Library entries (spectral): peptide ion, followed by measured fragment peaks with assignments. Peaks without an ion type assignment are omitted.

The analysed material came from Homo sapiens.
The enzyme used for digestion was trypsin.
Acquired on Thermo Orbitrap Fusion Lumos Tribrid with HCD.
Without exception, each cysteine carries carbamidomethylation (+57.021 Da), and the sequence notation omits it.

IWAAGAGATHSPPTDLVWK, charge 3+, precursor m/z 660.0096
(110.071,18) <immonium H>
(129.102,24) <y1-H2O>
(130.086,11) <y1-NH3>
(147.113,23) <y1>
(159.091,100) <immonium W>
(185.091,8) <SP internal>
(200.102,24) <AAG internal>
(230.128,13) <WA-CO internal>
(239.114,8) <TH internal>
(258.123,11) <WA internal>
(272.175,78) <a2>
(300.170,68) <b2>
(316.165,15) <y2-NH3>
(333.192,86) <y2>
(371.208,16) <b3>
(411.190,17) <PPTD internal>
(432.260,9) <y3>
(478.266,11) <y8++>
(524.271,15) <PPTDL internal>
(545.343,14) <y4>
(609.308,8) <b13++>
(623.339,31) <PPTDLV internal>
(696.349,10) <y13-NH3++>
(768.893,9) <y15++>
(769.390,10) <y15++ isotope>
(804.410,15) <y16++>
(830.922,8) <y17-H2O++>
(839.930,22) <y17++>
(858.471,18) <y7>
(955.521,92) <y8>
(1042.551,34) <y9>
ID confidence: 99%

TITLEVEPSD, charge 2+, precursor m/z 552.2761
(84.044,20) <immonium E-H2O>
(86.096,84) <immonium L/I>
(102.055,17) <immonium E>
(134.044,13) <y1>
(157.097,21) <PS-CO internal>
(167.082,6) <PS-H2O internal>
(185.091,22) <PS internal>
(187.144,100) <a2>
(197.128,11) <b2-H2O>
(201.123,20) <EV-CO internal>
(203.066,9) <y2-H2O>
(215.139,45) <b2>
(221.076,34) <y2>
(229.117,15) <EV internal>
(243.132,11) <LE internal>
(298.177,18) <b3-H2O>
(300.118,13) <y3-H2O>
(316.186,14) <b3>
(318.129,67) <y3>
(326.171,8) <VEP internal>
(344.181,20) <TLE internal>
(411.258,8) <b4-H2O>
(443.249,7) <TLEV internal>
(540.305,10) <b5-H2O>
(558.317,10) <b5>
ID confidence: 99%

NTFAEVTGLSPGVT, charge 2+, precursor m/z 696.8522
(102.055,11) <y1-H2O>
(120.066,9) <y1>
(120.080,100) <immonium F>
(188.101,25) <a2>
(201.123,14) <y2-H2O>
(216.097,35) <b2>
(219.132,13) <y2>
(242.113,24) <SPG internal>
(254.149,53) <PGV internal>
(258.144,16) <y3-H2O>
(341.182,16) <SPGV internal>
(345.154,14) <b3-H2O>
(348.156,14) <FAE internal>
(363.164,19) <b3>
(373.206,63) <y4>
(434.202,13) <b4>
(442.231,12) <y5-H2O>
(563.245,18) <b5>
ID confidence: 99%

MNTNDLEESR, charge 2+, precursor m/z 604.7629
(86.096,55) <immonium L/I>
(102.055,23) <immonium E>
(104.053,54) <immonium M>
(175.119,43) <y1>
(246.091,36) <b2>
(262.150,61) <y2>
(391.194,49) <y3>
(520.236,76) <y4>
(633.319,100) <y5>
(748.353,38) <y6>
(862.396,31) <y7>
ID confidence: 99%